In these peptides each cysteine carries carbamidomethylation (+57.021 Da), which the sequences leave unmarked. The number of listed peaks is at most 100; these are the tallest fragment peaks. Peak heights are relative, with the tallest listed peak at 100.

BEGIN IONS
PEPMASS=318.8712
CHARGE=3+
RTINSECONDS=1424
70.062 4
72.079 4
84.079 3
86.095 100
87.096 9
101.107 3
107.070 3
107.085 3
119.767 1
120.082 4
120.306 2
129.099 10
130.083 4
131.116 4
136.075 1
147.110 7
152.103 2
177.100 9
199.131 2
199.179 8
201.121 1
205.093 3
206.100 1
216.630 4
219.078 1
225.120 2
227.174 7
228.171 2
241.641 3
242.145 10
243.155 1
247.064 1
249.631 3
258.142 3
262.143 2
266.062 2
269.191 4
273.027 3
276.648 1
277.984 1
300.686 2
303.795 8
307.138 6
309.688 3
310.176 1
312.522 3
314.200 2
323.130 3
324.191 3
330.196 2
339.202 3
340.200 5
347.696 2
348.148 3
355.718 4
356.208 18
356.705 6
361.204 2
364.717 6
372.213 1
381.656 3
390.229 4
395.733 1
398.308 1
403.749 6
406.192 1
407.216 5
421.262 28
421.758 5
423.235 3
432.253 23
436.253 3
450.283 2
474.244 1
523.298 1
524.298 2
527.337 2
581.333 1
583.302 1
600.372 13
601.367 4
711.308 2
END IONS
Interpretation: LLQPIKDK
Match probability: 0.98
Runners-up: nothing close
PTMs: none | Calculated monoisotopic mass: 953.5910 Da | Error: +0.8 ppm | Cleavages seen: 6 of 7 | Source protein: L-ascorbate peroxidase (L484_013363, W9QYX9) | Position in protein: 152-159 | Neutral mass: 953.592 Da
Fragment matches: P immonium (70.06) | K-NH3 immonium (84.08) | L/I immonium (86.10) | K immonium (101.11) | y1+ (147.11) | a2+ (199.18) | b2+ (227.17) | y4-H2O++ (243.16) | y2+ (262.14) | y5++ (300.69) | int LQP (339.20) | y6-H2O++ (355.72) | y6-NH3++ (356.21) | y6++ (364.72) | y3+ (390.23) | y7++ (421.26) | y5+ (600.37)

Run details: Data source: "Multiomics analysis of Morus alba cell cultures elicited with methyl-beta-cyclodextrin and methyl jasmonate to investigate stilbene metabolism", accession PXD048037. Organism: Morus alba. The protease used was trypsin. Acquisition details: instrument 6550 iFunnel Q-TOF LC/MS, fragmentation CID.